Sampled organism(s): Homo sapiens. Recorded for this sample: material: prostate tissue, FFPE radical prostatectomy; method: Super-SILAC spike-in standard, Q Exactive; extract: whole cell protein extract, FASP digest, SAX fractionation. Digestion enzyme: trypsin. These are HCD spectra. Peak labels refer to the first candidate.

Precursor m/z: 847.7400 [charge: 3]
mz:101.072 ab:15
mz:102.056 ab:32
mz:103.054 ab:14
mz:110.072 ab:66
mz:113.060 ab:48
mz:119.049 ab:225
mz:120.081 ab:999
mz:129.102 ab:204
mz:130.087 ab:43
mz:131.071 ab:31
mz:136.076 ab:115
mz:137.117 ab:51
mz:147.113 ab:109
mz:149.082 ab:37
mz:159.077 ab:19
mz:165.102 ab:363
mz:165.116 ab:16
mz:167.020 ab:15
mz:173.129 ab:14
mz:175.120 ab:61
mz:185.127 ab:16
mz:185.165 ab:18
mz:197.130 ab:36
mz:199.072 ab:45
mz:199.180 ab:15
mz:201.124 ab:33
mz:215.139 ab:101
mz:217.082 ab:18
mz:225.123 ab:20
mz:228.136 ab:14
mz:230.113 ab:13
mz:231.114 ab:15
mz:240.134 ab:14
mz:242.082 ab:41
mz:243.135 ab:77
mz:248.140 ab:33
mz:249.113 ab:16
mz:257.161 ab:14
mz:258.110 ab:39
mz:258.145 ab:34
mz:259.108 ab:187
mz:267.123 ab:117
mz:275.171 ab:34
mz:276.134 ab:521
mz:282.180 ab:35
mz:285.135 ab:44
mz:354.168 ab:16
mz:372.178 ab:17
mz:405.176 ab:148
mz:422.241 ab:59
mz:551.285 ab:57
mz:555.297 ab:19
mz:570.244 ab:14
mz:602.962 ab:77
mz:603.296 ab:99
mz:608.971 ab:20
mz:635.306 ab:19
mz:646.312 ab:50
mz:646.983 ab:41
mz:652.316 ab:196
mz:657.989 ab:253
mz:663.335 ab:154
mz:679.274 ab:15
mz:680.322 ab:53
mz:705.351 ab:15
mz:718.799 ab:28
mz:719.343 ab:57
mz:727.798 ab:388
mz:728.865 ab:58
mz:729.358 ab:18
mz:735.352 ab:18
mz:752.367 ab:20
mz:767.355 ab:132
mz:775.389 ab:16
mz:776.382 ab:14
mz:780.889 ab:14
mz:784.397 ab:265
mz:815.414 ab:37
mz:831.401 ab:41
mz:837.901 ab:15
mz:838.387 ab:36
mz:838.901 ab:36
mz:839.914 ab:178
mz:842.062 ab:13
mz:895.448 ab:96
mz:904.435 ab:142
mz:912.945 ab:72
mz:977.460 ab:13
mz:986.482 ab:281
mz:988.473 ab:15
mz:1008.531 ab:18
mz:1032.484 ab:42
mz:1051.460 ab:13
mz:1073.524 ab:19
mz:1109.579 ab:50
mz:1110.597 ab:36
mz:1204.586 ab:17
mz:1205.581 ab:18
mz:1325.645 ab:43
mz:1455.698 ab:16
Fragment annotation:
y1 +K 147.113
y2 +Q 275.171
y3 +F 422.241
y4 +E 551.285
y5 +E 680.322
y6 +S 767.355
y7 +K 895.448
y8 +L 1008.531
y9 +T 1109.579
y9²⁺ 555.297
y11 +SE 1325.645
y11²⁺ 663.335
y13²⁺ +LE 784.397
y15²⁺ +QE 912.945
y16²⁺ +F 986.482
b4 570.244
y1-H2O 129.102
y1-NH3 130.087
y2-H2O 257.161
y2-NH3 258.145
y12-NH3²⁺ 719.343
y13-H2O²⁺ 775.389
y14-H2O²⁺ 839.914
y15-NH3²⁺ 904.435
y16-H2O²⁺ 977.460
precursor-NH3³⁺ 842.062
int. ELE-H2O 354.168
int. ELE 372.178
int. FQE 405.176
immonium Q 101.072
immonium E 102.056
immonium F 120.081
Best candidate: (ac)-NC(cam)PRFQELESETLKSEEFQK [very high]
Modified residues: acetylation on the N-terminus and carbamidomethylation on C2
Molecular formula: C109H169N29O39S
Theoretical neutral mass: 2540.1853 Da
Backbone bonds with an ion: 13 of 19
Protein match: Prostatic acid phosphatase (ACP3, P15309)
Protein positions: 160-179
Order not shown by the fragments: N1-R4, Q6-E7, L8-E9, S10-E11